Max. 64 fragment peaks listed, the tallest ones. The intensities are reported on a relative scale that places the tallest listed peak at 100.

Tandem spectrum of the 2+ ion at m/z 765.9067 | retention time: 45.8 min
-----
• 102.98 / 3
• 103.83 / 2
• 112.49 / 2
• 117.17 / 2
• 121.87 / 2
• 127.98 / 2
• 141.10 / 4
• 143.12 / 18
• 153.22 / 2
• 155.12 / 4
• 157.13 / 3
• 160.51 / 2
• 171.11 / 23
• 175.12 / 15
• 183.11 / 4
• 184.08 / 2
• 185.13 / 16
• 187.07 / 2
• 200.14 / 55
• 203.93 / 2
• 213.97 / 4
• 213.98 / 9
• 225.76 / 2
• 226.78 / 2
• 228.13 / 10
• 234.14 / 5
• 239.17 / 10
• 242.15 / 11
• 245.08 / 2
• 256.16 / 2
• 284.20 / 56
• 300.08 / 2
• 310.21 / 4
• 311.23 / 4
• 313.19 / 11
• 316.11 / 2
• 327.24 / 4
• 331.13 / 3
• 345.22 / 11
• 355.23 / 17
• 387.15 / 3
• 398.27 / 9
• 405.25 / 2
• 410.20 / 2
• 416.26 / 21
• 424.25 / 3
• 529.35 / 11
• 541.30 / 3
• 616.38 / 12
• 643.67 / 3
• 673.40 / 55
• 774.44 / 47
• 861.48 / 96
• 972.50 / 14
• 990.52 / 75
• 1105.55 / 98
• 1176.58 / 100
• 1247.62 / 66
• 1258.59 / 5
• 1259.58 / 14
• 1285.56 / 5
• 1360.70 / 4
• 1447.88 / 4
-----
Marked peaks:
  175.12 y1
  345.22 y2
  416.26 y3
  529.35 y4
  616.38 y5
  673.40 y6
  774.44 y7
  861.48 y8
  990.52 y9
  1105.55 y10
  1176.58 y11
  1247.62 y12
  1360.70 y13
  171.11 b2
  284.20 b3
  355.23 b4
  541.30 b6
  972.50 y9-H2O
  143.12 a2
  327.24 a4
  157.13 internal-LA-CO
  185.13 internal-LA
  187.07 internal-AD
  242.15 internal-AK(ac)
  245.08 internal-DE
  256.16 internal-LAA
  316.11 internal-ADE
  387.15 internal-AADE
Likeliest peptide: GILAADESTGSIAK(ac)R (0.99)
Mods: acetylation on K14
Formula: C64H111N19O24
Monoisotopic mass: 1529.8049 Da
Precursor mass error: -4.0 ppm
Intensity explained: 80%
Neutral mass: 1529.799 Da
Stretches of unproven order: G1-I2

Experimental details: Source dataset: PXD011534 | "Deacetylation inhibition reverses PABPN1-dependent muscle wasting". The specimen is from Mus musculus. Muscle protein reduced (DTT), alkylated (IAA), trypsin-digested; acetyl-lysine peptides enriched with PTMScan immunoaffinity beads, C18 cleanup; one-hour gradient on Q Exactive HF, technical duplicates. Conditions of this sample: genotype: PABPN1 knockdown (shRNA); extract: acetyl-lysine peptide enrichment. Protease used: trypsin.